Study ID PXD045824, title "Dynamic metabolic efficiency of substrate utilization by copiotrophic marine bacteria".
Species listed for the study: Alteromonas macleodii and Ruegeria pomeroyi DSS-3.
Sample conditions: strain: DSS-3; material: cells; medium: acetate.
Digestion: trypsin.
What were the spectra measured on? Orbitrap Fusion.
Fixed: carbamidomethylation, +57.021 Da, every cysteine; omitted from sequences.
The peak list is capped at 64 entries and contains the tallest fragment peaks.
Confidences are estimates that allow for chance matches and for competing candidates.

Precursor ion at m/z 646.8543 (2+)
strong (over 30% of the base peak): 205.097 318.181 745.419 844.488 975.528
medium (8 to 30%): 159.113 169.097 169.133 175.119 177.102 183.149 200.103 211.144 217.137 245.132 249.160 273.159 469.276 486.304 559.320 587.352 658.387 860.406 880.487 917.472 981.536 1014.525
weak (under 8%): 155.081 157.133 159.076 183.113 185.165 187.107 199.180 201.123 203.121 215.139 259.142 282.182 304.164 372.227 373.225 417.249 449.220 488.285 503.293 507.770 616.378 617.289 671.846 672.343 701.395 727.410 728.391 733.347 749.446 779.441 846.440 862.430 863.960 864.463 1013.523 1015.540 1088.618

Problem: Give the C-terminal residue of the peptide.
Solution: R, arginine.

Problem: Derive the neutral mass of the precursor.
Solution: (m/z − 1.00728) × 2 = 1291.694 Da.

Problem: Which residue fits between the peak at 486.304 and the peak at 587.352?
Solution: The gap amounts to 101.048; the matching residue is threonine (T) at residue mass 101.048.

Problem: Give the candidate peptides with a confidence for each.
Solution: GFLMVSATPLTR [0.99]

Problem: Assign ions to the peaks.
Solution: {"y1": 175.119, "y4": 486.304, "y5": 587.352, "y6": 658.387, "y7": 745.419, "y8": 844.488, "y9": 975.528, "y10": 1088.618, "b2": 205.097, "b3": 318.181, "b4": 449.220, "y2-NH3": 259.142, "y3-NH3": 372.227, "y4-NH3": 469.276, "y7-H2O": 727.410, "y7-NH3": 728.391, "a2": 177.102, "int SA": 159.076, "int VS-CO": 159.113, "int VS-H2O": 169.097, "int PL-CO": 183.149, "int VS": 187.107, "int PL": 211.144, "int LT": 215.139, "int LM-CO": 217.137, "int LM": 245.132}

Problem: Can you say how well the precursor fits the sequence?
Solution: m/z (calc) = 646.8552; error = -1.4 ppm.

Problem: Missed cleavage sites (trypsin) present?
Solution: None.

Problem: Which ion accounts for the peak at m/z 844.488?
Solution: Ion y8 is the peak at m/z 844.488: the last 8 residues (VSATPLTR), charge 1+.

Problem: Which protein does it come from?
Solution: Lipoyl synthase (lipA, Q5LRM3, Ruegeria pomeroyi), residues 282 to 293.